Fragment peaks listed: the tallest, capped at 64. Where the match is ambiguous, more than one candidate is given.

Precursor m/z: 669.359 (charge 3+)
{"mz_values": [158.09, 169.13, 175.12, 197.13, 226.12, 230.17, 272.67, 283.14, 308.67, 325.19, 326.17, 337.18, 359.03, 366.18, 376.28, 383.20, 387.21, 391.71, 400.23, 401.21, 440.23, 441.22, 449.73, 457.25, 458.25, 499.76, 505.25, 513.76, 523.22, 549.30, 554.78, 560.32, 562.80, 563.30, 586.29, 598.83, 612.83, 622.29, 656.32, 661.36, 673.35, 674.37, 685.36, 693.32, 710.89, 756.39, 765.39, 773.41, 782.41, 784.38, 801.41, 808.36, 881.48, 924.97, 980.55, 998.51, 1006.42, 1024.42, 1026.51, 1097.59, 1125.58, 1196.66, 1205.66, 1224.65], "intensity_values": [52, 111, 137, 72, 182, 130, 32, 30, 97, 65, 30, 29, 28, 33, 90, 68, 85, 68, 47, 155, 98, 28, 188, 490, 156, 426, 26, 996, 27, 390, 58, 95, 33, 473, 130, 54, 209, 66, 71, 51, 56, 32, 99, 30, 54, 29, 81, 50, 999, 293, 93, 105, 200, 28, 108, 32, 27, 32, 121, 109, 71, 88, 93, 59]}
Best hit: (+229.16)-DRDGQPQVVPVEGPQR
Conf.: very strong, 99%
PTMs: a TMT 6/10/11-plex tag on the N-terminus
Elemental formula: C82[13C]4H141N26[15N]O28
Backbone bonds with an ion: 12 of 15
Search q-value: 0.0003
Source protein: Tenascin-X (TNXB, P22105)
Order taken from the database: D1-D3, P14-Q15
Fragment ions: 158.09 = y1-NH3, 169.13 = int VP-CO, 175.12 = y1, 197.13 = int VP, 226.12 = int QP, 230.17 = cleaved tag, 283.14 = int GQP, 308.67 = b3++, 325.19 = int PQV, 326.17 = int PVE, 337.18 = b4++, 383.20 = y3-NH3, 391.71 = y7++, 400.23 = y3, 401.21 = b5++, 440.23 = y4-NH3, 441.22 = b6-NH3++, 449.73 = b6++, 457.25 = y4, 505.25 = b7-NH3++, 513.76 = b7++, 554.78 = b8-NH3++, 563.30 = b8++, 586.29 = y5, 612.83 = b9++, 656.32 = b4-NH3, 661.36 = b10++, 673.35 = b4, 685.36 = y6, 710.89 = b11++, 765.39 = y7-NH3, 773.41 = a5, 782.41 = y7, 784.38 = b5-NH3, 801.41 = b5, 881.48 = y8, 980.55 = y9, 998.51 = a7, 1026.51 = b7, 1097.59 = a8, 1125.58 = b8, 1196.66 = a9, 1205.66 = y11, 1224.65 = b9

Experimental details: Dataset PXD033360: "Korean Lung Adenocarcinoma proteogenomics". Sample from Homo sapiens. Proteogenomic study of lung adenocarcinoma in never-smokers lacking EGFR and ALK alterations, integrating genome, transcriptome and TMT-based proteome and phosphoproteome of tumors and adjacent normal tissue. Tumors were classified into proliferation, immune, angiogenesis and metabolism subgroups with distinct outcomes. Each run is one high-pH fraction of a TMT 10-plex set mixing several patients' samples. Protein cleavage by trypsin. Precursors were fragmented using HCD; instrument: Q Exactive.